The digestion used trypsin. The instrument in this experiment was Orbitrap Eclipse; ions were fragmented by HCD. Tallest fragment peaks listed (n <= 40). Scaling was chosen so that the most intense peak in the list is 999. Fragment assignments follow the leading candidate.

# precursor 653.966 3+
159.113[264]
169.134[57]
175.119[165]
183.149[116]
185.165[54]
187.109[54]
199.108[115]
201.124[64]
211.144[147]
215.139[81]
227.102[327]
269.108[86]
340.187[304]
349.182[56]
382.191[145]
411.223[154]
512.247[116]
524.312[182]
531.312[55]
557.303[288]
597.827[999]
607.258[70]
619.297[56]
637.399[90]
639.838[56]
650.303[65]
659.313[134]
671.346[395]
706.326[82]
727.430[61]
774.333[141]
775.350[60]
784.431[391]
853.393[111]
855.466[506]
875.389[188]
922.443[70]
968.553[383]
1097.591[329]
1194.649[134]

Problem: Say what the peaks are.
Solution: 175.12 y1 | 349.18 y3 | 512.25 y4 | 659.31 y5 | 774.33 y6 | 875.39 y7 | 269.11 b2 | 382.19 b3 | 922.44 b9 | 619.30 b6-H2O

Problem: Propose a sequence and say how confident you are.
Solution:
- MHLPASIGDYTDFYSSR, probability 0.99

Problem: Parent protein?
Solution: Fumarylacetoacetase (Fah, A0A3L7HX59), residues 115 to 131 (other genes whose proteins hold it: 1).

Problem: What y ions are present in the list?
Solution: y1, y3, y4, y5, y6 and y7.

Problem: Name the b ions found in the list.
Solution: b2, b3 and b9.

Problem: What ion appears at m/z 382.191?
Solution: m/z: 382.191 | Ion: b3 | Description: the first 3 residues (MHL), charge 1+